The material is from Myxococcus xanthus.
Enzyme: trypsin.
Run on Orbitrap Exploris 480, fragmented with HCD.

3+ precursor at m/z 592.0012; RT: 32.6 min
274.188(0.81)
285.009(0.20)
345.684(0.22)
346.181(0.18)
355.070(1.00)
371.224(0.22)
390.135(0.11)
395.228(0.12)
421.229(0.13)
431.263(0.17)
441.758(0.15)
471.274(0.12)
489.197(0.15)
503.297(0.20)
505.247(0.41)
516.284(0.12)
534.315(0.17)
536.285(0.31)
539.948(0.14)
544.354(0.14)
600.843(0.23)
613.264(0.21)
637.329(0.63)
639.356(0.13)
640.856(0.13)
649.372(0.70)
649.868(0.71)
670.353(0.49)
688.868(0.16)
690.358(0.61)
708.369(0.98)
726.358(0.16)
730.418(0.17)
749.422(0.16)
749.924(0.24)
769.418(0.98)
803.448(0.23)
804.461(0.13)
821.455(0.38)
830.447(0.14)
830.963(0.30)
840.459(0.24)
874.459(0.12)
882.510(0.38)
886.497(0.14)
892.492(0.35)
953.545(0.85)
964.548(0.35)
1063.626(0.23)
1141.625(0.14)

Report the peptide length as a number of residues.
Number of residues: 16.

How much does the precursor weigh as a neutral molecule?
M = (m/z − 1.00728) × 3 = 1772.982 Da.

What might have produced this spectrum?
1) LYSLPHVSSFVLGQVK - secure

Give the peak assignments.
431.263 y4 | 544.354 y5 | 964.548 y9 | 1063.626 y10 | 600.843 y11++ | 649.372 y12++ | 749.422 y14++ | 830.963 y15++ | 640.856 y12-NH3++ | 346.181 b3-H2O | 649.868 y12++ iso1 | 749.924 y14++ iso1

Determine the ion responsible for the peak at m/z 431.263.
The annotation at m/z 431.263 is y4, which stands for the last 4 residues (GQVK), charge 1+.

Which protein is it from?
Uncharacterized protein stkORF673 (stkORF673, P96552), residues 100 to 115; it is shared, with other genes numbering 2.

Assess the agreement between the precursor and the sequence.
Compared with the calculated m/z (592.0014), the error amounts to -0.4 ppm.

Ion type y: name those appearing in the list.
y4, y5, y9, y10, y11, y12, y14 and y15.